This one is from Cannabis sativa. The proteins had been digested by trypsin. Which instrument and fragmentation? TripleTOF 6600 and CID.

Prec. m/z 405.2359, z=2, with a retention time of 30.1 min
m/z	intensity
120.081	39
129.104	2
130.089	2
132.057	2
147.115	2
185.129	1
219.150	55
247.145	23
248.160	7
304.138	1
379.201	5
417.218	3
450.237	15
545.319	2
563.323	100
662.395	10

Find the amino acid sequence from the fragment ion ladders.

The precursor sits at m/z 405.2359 with charge 2+, so the neutral mass is 808.457 Da.

y-ion ladder, read starting at the C-terminus, from H2O plus a proton (19.018):
y1 147.115: +128.097 = K
y2 248.160: +101.045 = T
y3 379.201: +131.041 = M
y4 450.237: +71.036 = A
y5 563.323: +113.086 = L/I
y6 662.395: +99.072 = V
Remainder from the last y ion to MH+: 147.07 = F

The matched peptide is FVIAMTK, calculated mass 808.452 Da. These steps cannot tell L from I.

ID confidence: 0.90
Runners-up: FVLAMTK (confidence 0.05)
Annotation under the best match: {"120.08": "Imm-F", "129.10": "y1-18", "130.09": "y1-17", "147.12": "y1", "185.13": "internal IA", "219.15": "a2", "247.15": "b2", "248.16": "y2", "379.20": "y3", "417.22": "internal IAMT", "450.24": "y4", "545.32": "y5-18", "563.32": "y5", "662.40": "y6"}